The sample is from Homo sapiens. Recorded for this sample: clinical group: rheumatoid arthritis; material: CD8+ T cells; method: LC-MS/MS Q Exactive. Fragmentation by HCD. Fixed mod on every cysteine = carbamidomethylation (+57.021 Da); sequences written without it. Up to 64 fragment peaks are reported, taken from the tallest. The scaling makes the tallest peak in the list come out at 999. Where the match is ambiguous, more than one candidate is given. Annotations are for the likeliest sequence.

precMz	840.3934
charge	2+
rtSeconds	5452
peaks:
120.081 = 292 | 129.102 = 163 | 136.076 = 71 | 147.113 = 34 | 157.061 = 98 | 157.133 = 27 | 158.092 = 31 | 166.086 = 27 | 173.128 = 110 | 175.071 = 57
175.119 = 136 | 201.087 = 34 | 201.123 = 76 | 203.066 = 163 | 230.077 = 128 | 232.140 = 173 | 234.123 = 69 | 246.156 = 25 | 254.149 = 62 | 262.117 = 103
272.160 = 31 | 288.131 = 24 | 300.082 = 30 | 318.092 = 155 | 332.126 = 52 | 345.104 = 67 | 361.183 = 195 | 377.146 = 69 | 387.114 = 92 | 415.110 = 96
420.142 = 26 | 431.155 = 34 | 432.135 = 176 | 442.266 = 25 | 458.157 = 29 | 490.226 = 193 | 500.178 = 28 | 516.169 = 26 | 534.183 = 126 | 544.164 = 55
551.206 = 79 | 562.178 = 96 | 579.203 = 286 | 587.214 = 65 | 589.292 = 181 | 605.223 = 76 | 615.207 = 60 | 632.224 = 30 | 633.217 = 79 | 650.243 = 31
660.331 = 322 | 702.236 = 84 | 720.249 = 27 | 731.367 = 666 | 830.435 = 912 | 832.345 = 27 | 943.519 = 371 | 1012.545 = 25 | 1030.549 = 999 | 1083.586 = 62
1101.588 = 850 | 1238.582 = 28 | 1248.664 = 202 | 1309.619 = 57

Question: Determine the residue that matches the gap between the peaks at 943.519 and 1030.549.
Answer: The observed gap, 87.030, agrees with the residue mass of serine (S), 87.032.

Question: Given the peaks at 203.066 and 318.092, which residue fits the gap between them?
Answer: Gap 115.026: aspartate (D), residue mass 115.027.

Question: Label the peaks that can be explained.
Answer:
120.081  imm F
158.092  y1-NH3
173.128  internal SI-CO
175.071  a2
175.119  y1
201.123  internal SI
203.066  b2
230.077  internal DN
232.140  y2
234.123  internal NF-CO
254.149  internal ASI-H2O
262.117  internal NF
272.160  internal ASI
300.082  b3-H2O
318.092  b3
345.104  internal DDN
361.183  y3
377.146  internal DNF
415.110  b4-NH3
432.135  b4
490.226  y4
551.206  a5
562.178  b5-NH3
579.203  b5
589.292  y5
632.224  b6-H2O
633.217  b6-NH3
650.243  b6
660.331  y6
720.249  b7-NH3
731.367  y7
830.435  y8
832.345  b8-H2O
943.519  y9
1012.545  y10-H2O
1030.549  y10
1083.586  y11-H2O
1101.588  y11
1248.664  y12

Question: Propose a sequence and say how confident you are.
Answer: SDDNFASIVAAVEEGR
Assignment confidence: high, 99%

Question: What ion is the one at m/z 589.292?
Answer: The peak at m/z 589.292 belongs to y5, i.e. the last 5 residues (VEEGR), charge 1+.

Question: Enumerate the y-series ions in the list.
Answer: y1, y2, y3, y4, y5, y6, y7, y8, y9, y10, y11 and y12.

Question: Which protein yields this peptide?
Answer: Sarcoplasmic/endoplasmic reticulum calcium ATPase 3 (ATP2A3, Q93084), residues 736 to 751.